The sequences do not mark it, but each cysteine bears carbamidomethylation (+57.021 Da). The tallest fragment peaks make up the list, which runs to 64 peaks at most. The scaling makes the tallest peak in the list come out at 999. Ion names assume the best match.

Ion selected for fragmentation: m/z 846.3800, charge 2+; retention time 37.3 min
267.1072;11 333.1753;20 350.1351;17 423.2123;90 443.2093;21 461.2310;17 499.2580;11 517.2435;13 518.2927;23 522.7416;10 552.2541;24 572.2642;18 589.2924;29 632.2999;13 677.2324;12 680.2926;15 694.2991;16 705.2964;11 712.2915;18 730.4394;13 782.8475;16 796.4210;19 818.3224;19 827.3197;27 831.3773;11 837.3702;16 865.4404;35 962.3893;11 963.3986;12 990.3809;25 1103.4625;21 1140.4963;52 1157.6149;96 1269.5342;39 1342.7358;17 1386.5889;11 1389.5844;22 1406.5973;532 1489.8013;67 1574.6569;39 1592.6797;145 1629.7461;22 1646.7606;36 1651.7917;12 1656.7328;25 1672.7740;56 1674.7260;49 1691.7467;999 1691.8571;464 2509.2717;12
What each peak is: 333.18 y3 +ADK, 461.23 y4 +Q, 589.29 y5 +Q, 865.44 y7 +YL, 1140.50 y9 +CD, 1269.53 y10 +E, 1406.60 y11 +H, 1592.68 y12 +W, 423.21 b3 +VWH, 552.25 b4 +E, 712.29 b5 +C, 827.32 b6 +D, 990.38 b7 +Y, 1103.46 b8 +L, 680.29 b10²⁺ +QQ, 572.26 y5-NH3, 1389.58 y11-NH3, 1574.66 y12-H2O, 837.37 precursor-H2O²⁺, 1691.75 precursor
Ranked matches:
1. VWHECDYLQQADK | firm, 99%
Modified residues: only the fixed ones
Mass error: +2.7 ppm
Cleavages seen: 10 of 12
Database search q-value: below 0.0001
Precursor neutral mass: 1690.745 Da
Order not shown by the fragments: A11-K13

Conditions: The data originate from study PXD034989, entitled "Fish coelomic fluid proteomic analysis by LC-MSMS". Enzyme: trypsin. The mass spectrometer used for acquisition was timsTOF Pro.